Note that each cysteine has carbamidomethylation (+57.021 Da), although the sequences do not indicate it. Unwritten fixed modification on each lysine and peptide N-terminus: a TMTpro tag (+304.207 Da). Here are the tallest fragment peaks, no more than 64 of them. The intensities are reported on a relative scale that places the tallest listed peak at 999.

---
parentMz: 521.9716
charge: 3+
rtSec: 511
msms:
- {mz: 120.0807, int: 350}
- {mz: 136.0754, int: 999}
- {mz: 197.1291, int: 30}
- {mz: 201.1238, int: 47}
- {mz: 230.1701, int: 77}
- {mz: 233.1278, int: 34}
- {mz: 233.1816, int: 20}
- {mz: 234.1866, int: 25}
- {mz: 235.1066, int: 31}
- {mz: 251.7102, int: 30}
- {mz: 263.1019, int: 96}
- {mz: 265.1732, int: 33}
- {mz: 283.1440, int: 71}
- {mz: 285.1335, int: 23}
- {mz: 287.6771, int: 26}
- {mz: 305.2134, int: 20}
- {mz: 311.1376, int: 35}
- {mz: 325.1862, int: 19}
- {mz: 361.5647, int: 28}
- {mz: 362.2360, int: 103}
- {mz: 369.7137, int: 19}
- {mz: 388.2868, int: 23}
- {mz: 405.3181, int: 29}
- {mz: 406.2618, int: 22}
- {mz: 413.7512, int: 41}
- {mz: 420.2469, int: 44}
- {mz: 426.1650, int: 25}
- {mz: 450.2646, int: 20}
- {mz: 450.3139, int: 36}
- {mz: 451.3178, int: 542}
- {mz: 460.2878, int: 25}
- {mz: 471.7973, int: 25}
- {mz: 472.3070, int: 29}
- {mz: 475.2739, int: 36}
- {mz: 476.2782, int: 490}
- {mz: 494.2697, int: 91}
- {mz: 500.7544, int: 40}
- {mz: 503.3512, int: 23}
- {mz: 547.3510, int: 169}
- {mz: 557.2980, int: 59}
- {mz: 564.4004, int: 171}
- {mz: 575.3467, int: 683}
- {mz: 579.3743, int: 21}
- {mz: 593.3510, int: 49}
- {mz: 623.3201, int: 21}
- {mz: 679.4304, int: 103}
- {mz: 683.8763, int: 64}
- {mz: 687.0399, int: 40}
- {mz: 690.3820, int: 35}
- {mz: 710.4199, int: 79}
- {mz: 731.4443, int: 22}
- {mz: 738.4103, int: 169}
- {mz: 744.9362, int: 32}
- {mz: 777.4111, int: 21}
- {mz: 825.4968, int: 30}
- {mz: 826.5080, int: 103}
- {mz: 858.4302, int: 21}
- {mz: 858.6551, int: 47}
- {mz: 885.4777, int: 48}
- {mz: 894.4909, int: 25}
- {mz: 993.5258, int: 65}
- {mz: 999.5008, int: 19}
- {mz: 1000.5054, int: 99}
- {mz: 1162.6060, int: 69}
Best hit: GNVYFDLK
Conf.: very strong, 99%
Chemical formula: C61[13C]14H116N12[15N]4O19; Monoisotopic mass: 1562.8954 Da; Precursor error: -1.5 ppm; Matched intensity: 73%; Backbone bonds with an ion: 7 of 7; Protein: Probable cysteine--tRNA ligase, mitochondrial (CARS2, Q9HA77); Precursor neutral mass: 1562.893 Da
Annotated peaks: 451.3178: y1; 564.4004: y2; 679.4304: y3; 413.7512: y4^2; 362.2360: b1; 476.2782: b2; 575.3467: b3; 738.4103: b4; 885.4777: b5; 1000.5054: b6; 547.3510: a3; 710.4199: a4; 235.1066: internal FD-CO; 263.1019: internal FD; 283.1440: internal YF-CO; 311.1376: internal YF; 426.1650: internal YFD; 120.0807: imm. F; 136.0754: imm. Y; 305.2134: intact tag

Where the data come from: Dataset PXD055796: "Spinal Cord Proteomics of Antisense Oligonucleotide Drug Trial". The biological source of the sample is Homo sapiens. Sample details: run type: fraction series; material: spinal cord tissue; extract: high-pH reversed-phase peptide fraction; fraction: 05. The sample was digested using trypsin. MS instrument: Orbitrap Astral | fragmentation: HCD.